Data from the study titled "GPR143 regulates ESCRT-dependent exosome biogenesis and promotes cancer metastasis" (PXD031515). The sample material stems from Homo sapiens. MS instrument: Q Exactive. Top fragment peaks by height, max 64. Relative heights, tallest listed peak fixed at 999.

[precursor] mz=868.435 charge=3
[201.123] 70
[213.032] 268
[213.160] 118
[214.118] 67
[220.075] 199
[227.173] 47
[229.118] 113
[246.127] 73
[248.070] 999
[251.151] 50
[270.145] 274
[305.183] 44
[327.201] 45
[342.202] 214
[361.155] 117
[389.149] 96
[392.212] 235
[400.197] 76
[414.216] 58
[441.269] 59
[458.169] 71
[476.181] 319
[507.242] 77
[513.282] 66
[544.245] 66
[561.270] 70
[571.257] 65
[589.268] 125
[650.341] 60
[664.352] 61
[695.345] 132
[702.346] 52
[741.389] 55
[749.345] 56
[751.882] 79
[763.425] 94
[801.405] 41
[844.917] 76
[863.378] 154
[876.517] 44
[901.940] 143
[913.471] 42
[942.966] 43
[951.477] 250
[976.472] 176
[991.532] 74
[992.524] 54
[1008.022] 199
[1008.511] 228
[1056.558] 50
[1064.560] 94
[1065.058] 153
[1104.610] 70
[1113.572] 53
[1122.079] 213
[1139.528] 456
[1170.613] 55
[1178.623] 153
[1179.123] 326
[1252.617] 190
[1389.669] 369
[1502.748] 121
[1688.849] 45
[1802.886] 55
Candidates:
- SC[Carbamidomethyl]LDLLVNWLHIYLNNQDSGTK, probability 0.99
Modified residues: carbamidomethylation on C2; Elemental formula: C115H179N31O36S; Share of listed intensity explained: 84%; Bond coverage: 17 of 21; Protein's organism: Homo sapiens; Precursor neutral mass: 2602.283 Da; Order not shown by the fragments: S1-C2, N16-Q17, G20-K22
Peak identities:
[201.123] 70 [LD-CO internal]
[213.032] 268 [?]
[213.160] 118 [LV internal]
[214.118] 67 [VN internal]
[220.075] 199 [a2]
[227.173] 47 [LL internal]
[229.118] 113 [LD internal]
[246.127] 73 [?]
[248.070] 999 [b2]
[251.151] 50 [LH internal]
[270.145] 274 [?]
[305.183] 44 [y3]
[327.201] 45 [LVN internal]
[342.202] 214 [LDL internal]
[361.155] 117 [b3]
[389.149] 96 [C[Carbamidomethyl]LD internal]
[392.212] 235 [y4]
[400.197] 76 [VNW internal]
[414.216] 58 [NWL internal]
[441.269] 59 [DLLV internal]
[458.169] 71 [b4-H2O]
[476.181] 319 [b4]
[507.242] 77 [y5]
[513.282] 66 [LVNW internal]
[544.245] 66 [?]
[561.270] 70 [y10-H2O^2]
[571.257] 65 [b5-H2O]
[589.268] 125 [b5]
[650.341] 60 [?]
[664.352] 61 [?]
[695.345] 132 [y12^2]
[702.346] 52 [b6]
[741.389] 55 [?]
[749.345] 56 [y7]
[751.882] 79 [y13^2]
[763.425] 94 [?]
[801.405] 41 [b7]
[844.917] 76 [y14^2]
[863.378] 154 [y8]
[876.517] 44 [?]
[901.940] 143 [y15^2]
[913.471] 42 [?]
[942.966] 43 [y16-NH3^2]
[951.477] 250 [y16^2]
[976.472] 176 [y9]
[991.532] 74 [?]
[992.524] 54 [?]
[1008.022] 199 [y17^2]
[1008.511] 228 [y17^2 iso1]
[1056.558] 50 [?]
[1064.560] 94 [y18^2]
[1065.058] 153 [y18^2 iso1]
[1104.610] 70 [?]
[1113.572] 53 [y19-NH3^2]
[1122.079] 213 [y19^2]
[1139.528] 456 [y10]
[1170.613] 55 [?]
[1178.623] 153 [y20^2]
[1179.123] 326 [y20^2 iso1]
[1252.617] 190 [y11]
[1389.669] 369 [y12]
[1502.748] 121 [y13]
[1688.849] 45 [y14]
[1802.886] 55 [y15]